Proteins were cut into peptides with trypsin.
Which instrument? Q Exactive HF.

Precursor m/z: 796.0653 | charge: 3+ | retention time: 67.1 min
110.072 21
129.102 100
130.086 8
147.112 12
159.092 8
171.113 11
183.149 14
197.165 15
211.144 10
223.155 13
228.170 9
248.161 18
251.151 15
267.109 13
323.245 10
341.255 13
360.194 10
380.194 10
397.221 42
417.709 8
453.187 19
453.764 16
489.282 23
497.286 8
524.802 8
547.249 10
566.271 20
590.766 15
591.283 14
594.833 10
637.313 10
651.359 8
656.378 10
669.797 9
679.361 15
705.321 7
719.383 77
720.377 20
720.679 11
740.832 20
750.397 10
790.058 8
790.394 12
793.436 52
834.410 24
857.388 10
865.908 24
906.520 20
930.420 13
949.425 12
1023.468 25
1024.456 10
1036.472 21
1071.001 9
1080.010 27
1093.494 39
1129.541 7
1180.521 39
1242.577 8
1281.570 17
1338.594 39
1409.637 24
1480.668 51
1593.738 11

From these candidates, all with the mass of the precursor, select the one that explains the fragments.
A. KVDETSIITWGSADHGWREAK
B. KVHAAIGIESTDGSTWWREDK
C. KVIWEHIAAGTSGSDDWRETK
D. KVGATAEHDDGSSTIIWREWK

Answer: C

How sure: 99%
Fragment assignments: 110.072 (imm(H)); 129.102 (y1-H2O); 130.086 (y1-NH3); 147.112 (y1); 159.092 (imm(W)); 211.144 (b2-NH3); 223.155 (int HI-CO); 228.170 (b2); 248.161 (y2); 251.151 (int HI); 267.109 (int EH); 323.245 (b3-H2O); 341.255 (b3); 360.194 (y5(2+)); 380.194 (int EHI); 397.221 (b6(2+)); 417.709 (y6(2+)); 453.187 (int WEH); 453.764 (b7(2+)); 489.282 (b8(2+)); 524.802 (b9(2+)); 547.249 (y9(2+)); 566.271 (int IWEH); 590.766 (y10(2+)); 594.833 (b11-H2O(2+)); 656.378 (b5); 669.797 (y12(2+)); 705.321 (y13(2+)); 719.383 (y5); 740.832 (y14(2+)); 790.058 (parent-H2O(3+)); 790.394 (parent-NH3(3+)); 793.436 (b6); 834.410 (y6); 857.388 (y16-NH3(2+)); 865.908 (y16(2+)); 906.520 (b7); 930.420 (y17(2+)); 1023.468 (y18(2+)); 1036.472 (y8); 1071.001 (y19-H2O(2+)); 1080.010 (y19(2+)); 1093.494 (y9); 1129.541 (y20(2+)); 1180.521 (y10); 1281.570 (y11); 1338.594 (y12); 1409.637 (y13); 1480.668 (y14); 1593.738 (y15)